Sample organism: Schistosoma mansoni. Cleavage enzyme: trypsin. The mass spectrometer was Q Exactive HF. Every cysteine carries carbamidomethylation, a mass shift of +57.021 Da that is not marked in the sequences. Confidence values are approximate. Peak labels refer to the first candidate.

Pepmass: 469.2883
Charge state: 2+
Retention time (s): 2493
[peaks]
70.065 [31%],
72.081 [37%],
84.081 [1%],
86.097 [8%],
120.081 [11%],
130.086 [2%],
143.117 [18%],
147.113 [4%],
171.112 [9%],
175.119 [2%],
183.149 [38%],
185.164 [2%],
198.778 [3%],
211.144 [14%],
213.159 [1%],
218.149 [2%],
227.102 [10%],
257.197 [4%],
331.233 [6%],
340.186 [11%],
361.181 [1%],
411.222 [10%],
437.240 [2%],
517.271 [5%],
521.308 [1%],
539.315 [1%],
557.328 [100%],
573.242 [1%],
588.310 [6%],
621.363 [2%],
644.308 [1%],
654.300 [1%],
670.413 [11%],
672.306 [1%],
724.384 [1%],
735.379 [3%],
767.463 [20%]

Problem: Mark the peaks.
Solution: 70.07: imm P; 72.08: imm V; 84.08: imm K-NH3; 86.10: imm L/I; 130.09: y1-NH3; 143.12: a2; 147.11: y1; 171.11: b2; 183.15: int(PL-CO); 211.14: int(PL); 218.15: y2; 227.10: int(PE); 331.23: y3; 340.19: int(LPE); 411.22: int(PEIA); 437.24: int(PLPE); 539.32: y5-H2O; 557.33: y5; 621.36: int(PLPEIA); 670.41: y6; 767.46: y7

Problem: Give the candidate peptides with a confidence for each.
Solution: VAPLPEIAK
How sure: 0.99
Close rivals: none found